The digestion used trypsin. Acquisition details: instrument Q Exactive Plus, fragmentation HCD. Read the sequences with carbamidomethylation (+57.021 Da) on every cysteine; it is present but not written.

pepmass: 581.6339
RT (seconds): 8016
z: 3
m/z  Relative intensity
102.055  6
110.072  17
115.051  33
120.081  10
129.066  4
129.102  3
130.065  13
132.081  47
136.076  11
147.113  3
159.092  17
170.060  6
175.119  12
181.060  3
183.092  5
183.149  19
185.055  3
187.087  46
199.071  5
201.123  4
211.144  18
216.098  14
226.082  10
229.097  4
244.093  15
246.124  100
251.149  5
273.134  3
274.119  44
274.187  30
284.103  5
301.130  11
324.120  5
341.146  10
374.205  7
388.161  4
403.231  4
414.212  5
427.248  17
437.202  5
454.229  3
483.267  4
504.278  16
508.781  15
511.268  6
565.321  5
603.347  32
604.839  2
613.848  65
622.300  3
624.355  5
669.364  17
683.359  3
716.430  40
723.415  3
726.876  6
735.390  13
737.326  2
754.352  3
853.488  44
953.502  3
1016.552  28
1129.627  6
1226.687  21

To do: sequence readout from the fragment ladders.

The uncharged mass of the precursor at m/z 581.6339 (3+) is 1741.880 Da.

The y series is read from the C-terminus and starts from water plus a proton (19.018):
y1 175.119: +156.101 = R
y2 274.187: +99.068 = V
y3 403.231: +129.044 = E
y4 504.278: +101.047 = T
y5 603.347: +99.069 = V
y6 716.430: +113.083 = L/I
y7 853.488: +137.058 = H
y8 1016.552: +163.064 = Y
y9 1129.627: +113.075 = L/I
y10 1226.687: +97.060 = P
How far from the last y ion to MH+? 516.20 = an unassigned stretch

b-ion series, N-terminus onward, starting at 1.007 (a proton):
b2 274.119: +273.112 = a gap that could be C(+57.02) + L/I, or S + W
b3 388.161: +114.042 = N

The complement of y 1226.687 lies 129.05 from b 388.161: E

So far the sequence reads <gap 273.112>NEPLYHLVTEVR, with masses in place of the unread parts. Read L as L or I.

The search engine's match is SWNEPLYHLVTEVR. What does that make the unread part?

- SW: calculated 273.111, observed 273.112
The whole peptide comes to 1741.879 Da, against 1741.880 measured.

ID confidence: confident
What each peak is: 246.124: a2; 613.848: y10++; 274.119: b2; 853.488: y7; 716.430: y6; 603.347: y5; 274.187: y2; 1016.552: y8; 1226.687: y10; 183.149: internal PL-CO; 211.144: internal PL; 159.092: immonium W; 427.248: y7++; 669.364: y11-H2O++; 110.072: immonium H; 504.278: y4; 508.781: y8++; 244.093: internal NE; 216.098: internal NE-CO; 735.390: y12++; 175.119: y1; 136.076: immonium Y; 301.130: internal WN; 226.082: internal NE-H2O; 341.146: internal NEP; 374.205: internal PLY; 726.876: y12-NH3++; 1129.627: y9; 511.268: internal PLYH; 102.055: immonium E; 565.321: y9++; 414.212: internal LYH; 251.149: internal HL; 624.355: internal PLYHL; 403.231: y3; 201.123: internal VT; 388.161: b3; 273.134: internal WN-CO; 454.229: internal NEPL; 723.415: internal PLYHLV; 604.839: y10-H2O++